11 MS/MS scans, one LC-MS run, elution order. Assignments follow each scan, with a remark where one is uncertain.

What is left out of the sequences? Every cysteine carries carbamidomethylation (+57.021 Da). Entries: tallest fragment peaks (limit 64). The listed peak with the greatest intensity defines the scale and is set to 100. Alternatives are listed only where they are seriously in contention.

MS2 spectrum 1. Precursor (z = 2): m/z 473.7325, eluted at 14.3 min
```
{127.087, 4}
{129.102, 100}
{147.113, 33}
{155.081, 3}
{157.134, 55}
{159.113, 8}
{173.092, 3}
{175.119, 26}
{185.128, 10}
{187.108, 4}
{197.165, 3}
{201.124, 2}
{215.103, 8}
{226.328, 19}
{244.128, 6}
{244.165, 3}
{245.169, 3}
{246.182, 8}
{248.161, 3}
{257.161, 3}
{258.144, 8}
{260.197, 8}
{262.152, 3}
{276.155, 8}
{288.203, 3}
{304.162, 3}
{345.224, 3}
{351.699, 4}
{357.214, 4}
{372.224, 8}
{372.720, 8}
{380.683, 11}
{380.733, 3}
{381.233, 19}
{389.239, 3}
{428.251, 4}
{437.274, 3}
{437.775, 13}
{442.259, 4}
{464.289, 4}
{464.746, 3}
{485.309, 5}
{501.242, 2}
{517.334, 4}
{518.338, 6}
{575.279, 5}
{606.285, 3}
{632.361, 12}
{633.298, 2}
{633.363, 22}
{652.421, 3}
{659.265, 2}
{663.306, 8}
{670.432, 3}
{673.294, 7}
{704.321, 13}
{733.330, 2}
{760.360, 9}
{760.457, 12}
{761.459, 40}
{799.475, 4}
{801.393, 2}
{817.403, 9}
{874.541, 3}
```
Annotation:
* 175.119 = y1+
* 262.152 = y2+
* 606.285 = y5+
* 663.306 = y6+
* 760.360 = y7+
* 380.683 = y7++
* 187.108 = b2+
* 159.113 = a2+
Best match: SVPGQESSR
Match confidence: high
PTMs: none
Precursor mass error: -1.2 ppm
Taxon: Rattus norvegicus

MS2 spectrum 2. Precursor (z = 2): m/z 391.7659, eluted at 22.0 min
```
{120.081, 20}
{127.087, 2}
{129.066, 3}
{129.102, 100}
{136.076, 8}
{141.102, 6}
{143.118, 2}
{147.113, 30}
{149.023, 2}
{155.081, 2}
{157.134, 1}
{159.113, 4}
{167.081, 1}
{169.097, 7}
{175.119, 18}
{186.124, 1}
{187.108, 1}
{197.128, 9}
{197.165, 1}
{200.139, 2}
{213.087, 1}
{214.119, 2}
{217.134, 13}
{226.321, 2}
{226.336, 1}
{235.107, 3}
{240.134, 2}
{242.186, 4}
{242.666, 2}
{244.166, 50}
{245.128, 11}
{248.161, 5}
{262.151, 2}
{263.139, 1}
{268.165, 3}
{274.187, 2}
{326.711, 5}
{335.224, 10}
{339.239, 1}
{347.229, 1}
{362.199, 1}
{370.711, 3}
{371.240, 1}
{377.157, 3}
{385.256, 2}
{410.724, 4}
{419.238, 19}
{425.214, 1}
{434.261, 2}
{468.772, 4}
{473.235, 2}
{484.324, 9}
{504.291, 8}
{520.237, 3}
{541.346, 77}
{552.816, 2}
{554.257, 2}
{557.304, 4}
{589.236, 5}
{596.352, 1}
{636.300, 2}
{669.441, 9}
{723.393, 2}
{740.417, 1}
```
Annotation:
* 175.119 = y1+
* 274.187 = y2+
* 484.324 = y4+
* 242.666 = y4++
* 541.346 = y5+
* 669.441 = y6+
* 335.224 = y6++
* 242.186 = b2+
* 326.711 = y6-NH3++
* 268.165 = internal GPL
Best match: LKGPLVR
Match confidence: low

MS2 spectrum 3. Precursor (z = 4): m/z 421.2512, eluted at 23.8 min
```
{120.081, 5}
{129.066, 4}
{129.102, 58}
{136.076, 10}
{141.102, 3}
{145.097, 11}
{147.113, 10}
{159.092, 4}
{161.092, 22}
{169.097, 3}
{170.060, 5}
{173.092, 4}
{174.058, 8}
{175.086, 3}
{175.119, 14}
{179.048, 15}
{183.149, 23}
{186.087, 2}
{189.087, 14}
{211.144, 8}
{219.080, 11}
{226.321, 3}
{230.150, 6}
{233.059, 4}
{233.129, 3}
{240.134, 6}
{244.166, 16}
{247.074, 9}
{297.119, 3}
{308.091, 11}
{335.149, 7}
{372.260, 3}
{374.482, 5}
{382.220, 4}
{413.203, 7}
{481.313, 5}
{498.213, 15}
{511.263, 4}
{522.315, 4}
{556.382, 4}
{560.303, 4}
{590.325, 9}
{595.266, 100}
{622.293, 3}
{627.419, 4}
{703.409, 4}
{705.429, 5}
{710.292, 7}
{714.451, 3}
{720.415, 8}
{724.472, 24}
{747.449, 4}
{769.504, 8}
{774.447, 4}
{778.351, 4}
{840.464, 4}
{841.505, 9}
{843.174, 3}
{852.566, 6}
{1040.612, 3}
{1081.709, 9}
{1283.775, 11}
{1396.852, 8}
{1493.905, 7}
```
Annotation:
* 147.113 = y1+
* 244.166 = y2+
* 372.260 = y3+
* 556.382 = y5+
* 627.419 = y6+
* 724.472 = y7+
* 852.566 = y8+
* 1081.709 = y10+
* 1283.775 = y12+
* 1396.852 = y13+
* 1493.905 = y14+
* 747.449 = y14++
* 189.087 = b2+
* 129.102 = y1-H2O+
* 590.325 = b12-H2O++
* 161.092 = a2+
* 240.134 = internal PAA
* 413.203 = internal PLSD
* 481.313 = internal PAALK
Best match: STPLSDTKKPAALKPK
Match confidence: very high
PTMs: none
Precursor mass error: -1.0 ppm
Taxon: Rattus norvegicus

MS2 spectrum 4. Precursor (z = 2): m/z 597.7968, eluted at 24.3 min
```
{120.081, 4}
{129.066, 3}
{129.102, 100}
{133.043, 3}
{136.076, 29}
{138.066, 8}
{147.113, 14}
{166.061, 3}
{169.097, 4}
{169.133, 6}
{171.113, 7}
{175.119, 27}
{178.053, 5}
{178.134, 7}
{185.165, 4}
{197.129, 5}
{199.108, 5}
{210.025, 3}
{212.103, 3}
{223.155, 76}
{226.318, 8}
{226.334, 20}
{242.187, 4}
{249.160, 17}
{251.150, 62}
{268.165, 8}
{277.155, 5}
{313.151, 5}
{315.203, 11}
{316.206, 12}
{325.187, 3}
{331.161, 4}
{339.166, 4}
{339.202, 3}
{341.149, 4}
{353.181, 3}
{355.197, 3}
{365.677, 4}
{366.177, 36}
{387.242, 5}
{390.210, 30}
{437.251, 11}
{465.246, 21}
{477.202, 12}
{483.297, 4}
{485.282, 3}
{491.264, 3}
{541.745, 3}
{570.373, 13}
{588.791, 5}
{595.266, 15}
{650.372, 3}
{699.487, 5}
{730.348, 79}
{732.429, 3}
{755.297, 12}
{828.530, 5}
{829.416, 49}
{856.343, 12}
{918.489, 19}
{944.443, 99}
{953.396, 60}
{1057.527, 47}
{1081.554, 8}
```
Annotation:
* 175.119 = y1+
* 390.210 = y3+
* 730.348 = y6+
* 365.677 = y6++
* 829.416 = y7+
* 944.443 = y8+
* 1057.527 = y9+
* 251.150 = b2+
* 366.177 = b3+
* 465.246 = b4+
* 223.155 = a2+
* 437.251 = a4+
* 588.791 = parent-H2O++
* 169.133 = internal VP-CO
* 197.129 = internal VP
* 325.187 = internal VPQ
Best match: HLDVPQDSQR
Match confidence: very high
PTMs: none
Precursor mass error: +0.1 ppm
Taxon: Rattus norvegicus

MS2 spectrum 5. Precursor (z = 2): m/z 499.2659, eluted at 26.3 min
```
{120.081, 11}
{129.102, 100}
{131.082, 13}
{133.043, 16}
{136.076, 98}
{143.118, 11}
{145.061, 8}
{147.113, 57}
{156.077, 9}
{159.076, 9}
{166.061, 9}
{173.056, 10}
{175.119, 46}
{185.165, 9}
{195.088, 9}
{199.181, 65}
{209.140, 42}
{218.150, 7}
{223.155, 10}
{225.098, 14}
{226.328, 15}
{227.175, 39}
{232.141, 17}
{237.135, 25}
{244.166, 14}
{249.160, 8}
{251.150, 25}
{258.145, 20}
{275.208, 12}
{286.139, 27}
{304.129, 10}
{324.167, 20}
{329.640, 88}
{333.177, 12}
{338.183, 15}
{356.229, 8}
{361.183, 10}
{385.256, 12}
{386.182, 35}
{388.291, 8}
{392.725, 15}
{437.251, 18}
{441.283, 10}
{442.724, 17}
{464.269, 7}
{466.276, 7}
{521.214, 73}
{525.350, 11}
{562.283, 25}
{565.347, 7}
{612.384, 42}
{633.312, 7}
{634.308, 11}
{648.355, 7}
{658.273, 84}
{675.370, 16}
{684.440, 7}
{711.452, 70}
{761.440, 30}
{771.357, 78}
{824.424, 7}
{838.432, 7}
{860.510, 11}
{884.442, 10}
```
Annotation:
* 175.119 = y1+
* 232.141 = y2+
* 361.183 = y3+
* 521.214 = y4+
* 658.273 = y5+
* 329.640 = y5++
* 771.357 = y6+
* 386.182 = y6++
* 884.442 = y7+
* 442.724 = y7++
* 227.175 = b2+
* 199.181 = a2+
* 133.043 = imm. C(cam)
Best match: LLLHCEGR
Match confidence: very high
PTMs: only the fixed ones
Precursor mass error: -0.2 ppm
Taxon: Rattus norvegicus

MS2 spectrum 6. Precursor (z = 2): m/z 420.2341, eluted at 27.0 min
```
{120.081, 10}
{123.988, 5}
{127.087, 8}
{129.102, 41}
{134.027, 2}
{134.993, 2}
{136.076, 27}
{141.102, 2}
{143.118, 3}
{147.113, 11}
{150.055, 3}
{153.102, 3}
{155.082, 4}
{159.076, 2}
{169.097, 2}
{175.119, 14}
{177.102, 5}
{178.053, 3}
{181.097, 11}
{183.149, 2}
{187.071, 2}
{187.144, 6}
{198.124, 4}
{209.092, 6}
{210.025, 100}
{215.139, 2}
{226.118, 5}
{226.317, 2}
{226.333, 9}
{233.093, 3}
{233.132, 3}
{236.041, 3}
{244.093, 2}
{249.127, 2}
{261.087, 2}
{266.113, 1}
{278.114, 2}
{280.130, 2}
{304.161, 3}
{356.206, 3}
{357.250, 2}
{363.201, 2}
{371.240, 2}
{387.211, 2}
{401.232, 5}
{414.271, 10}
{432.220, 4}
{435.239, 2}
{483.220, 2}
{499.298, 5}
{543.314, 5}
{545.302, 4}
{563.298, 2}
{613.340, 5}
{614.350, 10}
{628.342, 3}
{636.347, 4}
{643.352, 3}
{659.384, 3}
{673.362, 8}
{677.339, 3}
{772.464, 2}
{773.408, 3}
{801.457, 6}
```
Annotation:
* 147.113 = y1+
* 357.250 = y3+
* 414.271 = y4+
* 543.314 = y5+
* 614.350 = y6+
* 356.206 = y7++
* 226.118 = b2+
* 483.220 = b5+
* 129.102 = y1-H2O+
* 209.092 = b2-NH3+
* 280.130 = b3-NH3+
* 198.124 = a2+
Best match: QPAEGPLK
Match confidence: low
Alternative assignments: QAPEGPLK - very low

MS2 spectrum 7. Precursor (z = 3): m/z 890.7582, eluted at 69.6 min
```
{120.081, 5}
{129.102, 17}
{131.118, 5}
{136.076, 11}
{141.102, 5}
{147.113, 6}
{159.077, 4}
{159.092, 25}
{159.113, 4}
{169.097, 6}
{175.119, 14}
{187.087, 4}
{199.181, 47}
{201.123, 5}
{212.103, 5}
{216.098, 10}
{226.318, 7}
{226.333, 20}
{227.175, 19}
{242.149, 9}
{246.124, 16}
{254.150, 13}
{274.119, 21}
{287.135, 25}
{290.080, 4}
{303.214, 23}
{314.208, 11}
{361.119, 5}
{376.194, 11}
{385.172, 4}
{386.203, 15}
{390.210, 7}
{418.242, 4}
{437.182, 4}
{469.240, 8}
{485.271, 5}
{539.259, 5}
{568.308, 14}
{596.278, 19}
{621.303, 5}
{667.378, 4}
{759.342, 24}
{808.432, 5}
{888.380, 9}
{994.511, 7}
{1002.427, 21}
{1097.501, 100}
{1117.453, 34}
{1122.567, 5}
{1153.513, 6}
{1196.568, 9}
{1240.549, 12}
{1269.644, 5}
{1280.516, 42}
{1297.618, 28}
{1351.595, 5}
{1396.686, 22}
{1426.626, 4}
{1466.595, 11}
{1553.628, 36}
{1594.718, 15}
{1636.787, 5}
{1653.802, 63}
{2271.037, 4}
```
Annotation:
* 175.119 = y1+
* 303.214 = y2+
* 418.242 = y3+
* 808.432 = y6+
* 994.511 = y7+
* 1122.567 = y8+
* 1269.644 = y9+
* 1653.802 = y13+
* 2271.037 = y19+
* 159.077 = b2+
* 1636.787 = y13-NH3+
* 254.150 = b3-H2O+
* 1097.501 = b11-NH3+
* 361.119 = internal CEA
* 385.172 = internal PSAE
* 120.081 = imm. F
* 159.092 = imm. W
Best match: GTLQCEASAVPSAEFQWFKDDKR
Match confidence: high
PTMs: only the fixed ones
Precursor mass error: -0.6 ppm
Taxon: Rattus norvegicus
Likely also present: LISWYDNEYGYSNR/2 at m/z 890.40, with b2+ 227.175, b3+ 314.208, y3+ 376.194, y4+ 539.259, y5+ 596.278, y6+ 759.342, y7+ 888.380, y8+ 1002.427, y9+ 1117.453, y10+ 1280.516, y11+ 1466.595, y12+ 1553.628

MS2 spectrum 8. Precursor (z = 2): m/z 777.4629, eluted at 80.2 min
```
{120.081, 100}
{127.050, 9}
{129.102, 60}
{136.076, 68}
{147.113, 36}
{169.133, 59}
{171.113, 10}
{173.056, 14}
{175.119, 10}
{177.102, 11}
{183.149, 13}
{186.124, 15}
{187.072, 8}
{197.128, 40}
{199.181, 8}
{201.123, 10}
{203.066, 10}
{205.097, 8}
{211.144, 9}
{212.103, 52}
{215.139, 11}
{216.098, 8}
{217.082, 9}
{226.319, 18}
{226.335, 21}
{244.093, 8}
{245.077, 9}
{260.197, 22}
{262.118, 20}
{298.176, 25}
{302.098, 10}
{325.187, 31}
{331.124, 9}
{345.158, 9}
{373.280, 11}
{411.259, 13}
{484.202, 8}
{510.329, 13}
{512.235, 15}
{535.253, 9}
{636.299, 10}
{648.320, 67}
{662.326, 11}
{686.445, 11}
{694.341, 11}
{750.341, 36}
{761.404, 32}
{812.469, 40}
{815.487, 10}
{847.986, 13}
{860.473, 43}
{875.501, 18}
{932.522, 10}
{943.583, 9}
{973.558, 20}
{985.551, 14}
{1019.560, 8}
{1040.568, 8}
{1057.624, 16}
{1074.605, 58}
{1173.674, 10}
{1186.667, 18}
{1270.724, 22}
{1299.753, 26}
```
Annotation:
* 147.113 = y1+
* 648.320 = y6+
* 761.404 = y7+
* 860.473 = y8+
* 973.558 = y9+
* 1074.605 = y10+
* 1173.674 = y11+
* 1270.724 = y12+
* 171.113 = b2+
* 129.102 = y1-H2O+
* 298.176 = internal PVT
* 411.259 = internal IPVT
* 510.329 = internal PVTIV
Best match: LGIPVTIVLPESTSK
Match confidence: very high
PTMs: none
Precursor mass error: +2.3 ppm
Taxon: Rattus norvegicus
Likely also present: YGKDATNVGDEGGFAPNILENKEALELLK/4 at m/z 777.15, with y2+ 260.197, y3+ 373.280, b5+ 535.253, b6+ 636.299, y6+ 686.445, b7+ 750.341, y7+ 815.487, y8+ 943.583, y9+ 1057.624, y10+ 1186.667, y11+ 1299.753

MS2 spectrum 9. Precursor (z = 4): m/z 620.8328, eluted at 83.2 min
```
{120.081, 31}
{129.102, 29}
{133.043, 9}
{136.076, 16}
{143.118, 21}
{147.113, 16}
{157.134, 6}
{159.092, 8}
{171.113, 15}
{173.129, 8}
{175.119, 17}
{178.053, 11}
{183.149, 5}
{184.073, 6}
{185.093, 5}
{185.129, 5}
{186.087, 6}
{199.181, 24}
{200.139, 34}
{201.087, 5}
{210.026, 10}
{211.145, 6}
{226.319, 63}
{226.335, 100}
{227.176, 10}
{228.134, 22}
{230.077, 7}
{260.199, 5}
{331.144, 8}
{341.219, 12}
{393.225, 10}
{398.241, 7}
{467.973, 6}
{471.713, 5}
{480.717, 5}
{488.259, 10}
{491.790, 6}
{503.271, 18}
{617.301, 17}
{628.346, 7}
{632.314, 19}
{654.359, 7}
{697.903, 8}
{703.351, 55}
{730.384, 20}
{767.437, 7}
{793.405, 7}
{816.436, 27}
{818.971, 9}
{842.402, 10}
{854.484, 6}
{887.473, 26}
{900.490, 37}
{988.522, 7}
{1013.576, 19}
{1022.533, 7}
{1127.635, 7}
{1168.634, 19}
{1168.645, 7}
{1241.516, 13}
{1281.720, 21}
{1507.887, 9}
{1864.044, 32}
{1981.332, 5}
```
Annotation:
* 147.113 = y1+
* 260.199 = y2+
* 654.359 = y5+
* 767.437 = y6+
* 491.790 = y8++
* 1168.634 = y10+
* 1281.720 = y11+
* 697.903 = y12++
* 1507.887 = y13+
* 818.971 = y14++
* 854.484 = y15++
* 227.176 = b2+
* 129.102 = y1-H2O+
* 199.181 = a2+
Best match: LIANDDMAELLLGESKLEQHLK
Match confidence: high
PTMs: none
Precursor mass error: +1.2 ppm
Taxon: Rattus norvegicus
Likely also present: NLLGLLEAAGNR/2 at m/z 620.85, with y1+ 175.119, b2+ 228.134, b3+ 341.219, b4+ 398.241, y5+ 488.259, y6+ 617.301, y7+ 730.384, y9+ 900.490, y10+ 1013.576

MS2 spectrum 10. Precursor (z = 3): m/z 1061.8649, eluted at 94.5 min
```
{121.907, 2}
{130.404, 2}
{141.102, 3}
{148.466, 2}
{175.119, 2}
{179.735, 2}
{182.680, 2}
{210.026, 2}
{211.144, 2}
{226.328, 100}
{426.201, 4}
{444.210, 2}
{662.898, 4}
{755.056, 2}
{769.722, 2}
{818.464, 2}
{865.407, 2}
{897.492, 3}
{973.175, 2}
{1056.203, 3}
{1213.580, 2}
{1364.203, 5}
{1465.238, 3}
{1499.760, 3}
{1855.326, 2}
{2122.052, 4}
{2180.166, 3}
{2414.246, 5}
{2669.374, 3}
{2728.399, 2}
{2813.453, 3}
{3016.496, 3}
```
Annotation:
* 175.119 = y1+
* 662.898 = y11++
* 897.492 = y15++
* 2180.166 = y19+
* 2414.246 = y21+
* 2669.374 = y24+
* 2813.453 = y26+
* 1499.760 = y28-NH3++
* 141.102 = a2+
* 1056.203 = parent-NH3+++
Best match: APSDSGPGTSFLGSEPAWDNNLFVPLPVRR
Match confidence: low

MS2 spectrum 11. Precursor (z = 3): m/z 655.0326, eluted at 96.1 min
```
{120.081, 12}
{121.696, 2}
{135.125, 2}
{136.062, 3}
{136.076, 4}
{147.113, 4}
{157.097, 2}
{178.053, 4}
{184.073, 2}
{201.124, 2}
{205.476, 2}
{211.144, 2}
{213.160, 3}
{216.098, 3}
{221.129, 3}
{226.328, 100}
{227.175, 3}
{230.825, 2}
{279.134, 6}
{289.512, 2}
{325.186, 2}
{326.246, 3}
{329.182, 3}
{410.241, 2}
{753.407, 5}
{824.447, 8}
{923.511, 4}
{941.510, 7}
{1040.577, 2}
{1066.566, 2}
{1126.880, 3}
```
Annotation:
* 147.113 = y1+
* 753.407 = y7+
* 824.447 = y8+
* 923.511 = y9+
* 211.144 = b2+
* 325.186 = b3+
* 941.510 = b9+
* 1040.577 = b10+
* 120.081 = imm. F
Best match: IPNIFAIGDVVAGPMLAHK
Match confidence: high
PTMs: none
Precursor mass error: -0.1 ppm
Taxon: Rattus norvegicus

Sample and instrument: Source species: Rattus norvegicus. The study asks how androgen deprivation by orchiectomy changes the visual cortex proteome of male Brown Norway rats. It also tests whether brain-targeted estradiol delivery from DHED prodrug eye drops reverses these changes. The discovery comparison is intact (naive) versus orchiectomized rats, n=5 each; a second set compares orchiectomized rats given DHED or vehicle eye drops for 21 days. Recorded for this sample: strain: Brown Norway; material: visual cortex. The proteins underwent trypsin digestion. The experiment used Orbitrap Exploris 480 as its mass spectrometer.